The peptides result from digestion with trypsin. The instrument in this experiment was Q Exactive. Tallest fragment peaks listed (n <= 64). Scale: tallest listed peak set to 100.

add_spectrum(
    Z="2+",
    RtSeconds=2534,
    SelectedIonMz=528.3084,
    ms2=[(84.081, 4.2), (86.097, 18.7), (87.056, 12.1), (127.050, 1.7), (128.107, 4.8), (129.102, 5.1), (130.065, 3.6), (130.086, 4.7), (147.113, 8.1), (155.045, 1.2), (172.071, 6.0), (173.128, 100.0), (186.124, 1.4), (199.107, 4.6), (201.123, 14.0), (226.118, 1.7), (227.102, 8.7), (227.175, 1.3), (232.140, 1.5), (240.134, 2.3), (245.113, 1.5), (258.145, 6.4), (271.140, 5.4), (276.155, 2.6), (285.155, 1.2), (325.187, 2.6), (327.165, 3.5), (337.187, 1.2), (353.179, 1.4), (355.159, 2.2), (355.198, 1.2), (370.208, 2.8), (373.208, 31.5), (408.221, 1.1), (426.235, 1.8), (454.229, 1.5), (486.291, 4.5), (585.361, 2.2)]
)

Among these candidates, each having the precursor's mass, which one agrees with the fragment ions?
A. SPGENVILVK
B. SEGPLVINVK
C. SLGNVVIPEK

Answer: C

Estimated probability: 99%
Labelled peaks: a2 at 173.128 | y3 at 373.208 | imm L/I at 86.097 | b2 at 201.123 | imm N at 87.056 | int PE at 227.102 | y1 at 147.113 | b3 at 258.145 | int GN at 172.071 | int GNV at 271.140 | y1-H2O at 129.102 | y1-NH3 at 130.086 | int PE-CO at 199.107 | y4 at 486.291 | imm K-NH3 at 84.081 | int GNVV at 370.208 | y2 at 276.155 | b3-H2O at 240.134 | y5 at 585.361 | b4-NH3 at 355.159 | b5-NH3 at 454.229 | y3-H2O at 355.198 | int LGN at 285.155